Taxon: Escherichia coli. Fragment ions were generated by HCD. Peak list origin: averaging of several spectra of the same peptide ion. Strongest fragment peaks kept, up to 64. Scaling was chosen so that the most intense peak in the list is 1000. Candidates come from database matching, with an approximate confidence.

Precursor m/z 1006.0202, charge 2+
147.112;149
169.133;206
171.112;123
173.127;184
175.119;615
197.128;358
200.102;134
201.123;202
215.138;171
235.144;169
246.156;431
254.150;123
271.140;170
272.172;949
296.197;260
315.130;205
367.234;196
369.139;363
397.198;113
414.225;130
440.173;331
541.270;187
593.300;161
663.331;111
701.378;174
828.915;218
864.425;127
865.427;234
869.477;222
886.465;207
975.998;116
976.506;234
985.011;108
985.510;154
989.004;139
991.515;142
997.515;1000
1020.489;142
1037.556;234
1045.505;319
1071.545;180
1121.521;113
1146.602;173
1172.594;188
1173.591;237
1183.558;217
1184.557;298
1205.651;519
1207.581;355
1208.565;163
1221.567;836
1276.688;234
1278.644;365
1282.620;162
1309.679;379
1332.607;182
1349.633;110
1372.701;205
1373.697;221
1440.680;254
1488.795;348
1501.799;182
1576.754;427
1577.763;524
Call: AWRVQFSSAIGPYKGGMR
Estimated confidence: 0.60
Lower-ranked matches: -
Fragment ions: 175.12 is y1 | 865.43 is y8 | 414.23 is b3 | 1146.60 is b10 | 1205.65 is y12-H2O | 397.20 is b3-NH3 | 593.30 is b11-H2O++ | 1282.62 is b12-H2O | 997.52 is precursor-NH3++